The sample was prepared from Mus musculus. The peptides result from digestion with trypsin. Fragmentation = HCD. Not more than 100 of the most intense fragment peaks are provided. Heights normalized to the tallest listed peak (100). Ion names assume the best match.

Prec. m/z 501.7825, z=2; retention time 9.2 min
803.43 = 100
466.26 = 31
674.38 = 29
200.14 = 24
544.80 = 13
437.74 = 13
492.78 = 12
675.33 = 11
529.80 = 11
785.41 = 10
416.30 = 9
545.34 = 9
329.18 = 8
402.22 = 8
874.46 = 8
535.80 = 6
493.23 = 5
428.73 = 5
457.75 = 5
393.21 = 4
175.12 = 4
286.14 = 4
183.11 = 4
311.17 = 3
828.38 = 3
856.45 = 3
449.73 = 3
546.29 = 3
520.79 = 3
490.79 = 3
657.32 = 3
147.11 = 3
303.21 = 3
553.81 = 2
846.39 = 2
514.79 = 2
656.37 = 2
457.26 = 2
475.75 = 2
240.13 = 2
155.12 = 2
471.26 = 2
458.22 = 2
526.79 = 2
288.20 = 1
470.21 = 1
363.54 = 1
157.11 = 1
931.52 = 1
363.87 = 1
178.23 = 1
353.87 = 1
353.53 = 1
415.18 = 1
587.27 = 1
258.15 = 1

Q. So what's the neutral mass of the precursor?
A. That works out to 1001.550 Da: (m/z − 1.00728) × 2.

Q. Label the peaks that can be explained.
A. 147.11 -> y1; 303.21 -> y2; 416.30 -> y3; 545.34 -> y4; 674.38 -> y5; 803.43 -> y6; 402.22 -> y6++; 931.52 -> y7; 466.26 -> y7++; 200.14 -> b2; 329.18 -> b3; 458.22 -> b4; 587.27 -> b5; 856.45 -> b7; 428.73 -> b7++; 656.37 -> y5-H2O; 785.41 -> y6-H2O; 393.21 -> y6-H2O++; 457.26 -> y7-H2O++; 457.75 -> y7-NH3++; 183.11 -> b2-NH3; 311.17 -> b3-H2O; 492.78 -> parent-H2O++; 240.13 -> int KE-H2O; 258.15 -> int KE

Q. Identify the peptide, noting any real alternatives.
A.
* AKEEELRK (prob. 99%)

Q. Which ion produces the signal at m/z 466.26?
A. The ion at m/z 466.26 is y7++, corresponding to the last 7 residues (KEEELRK), charge 2+.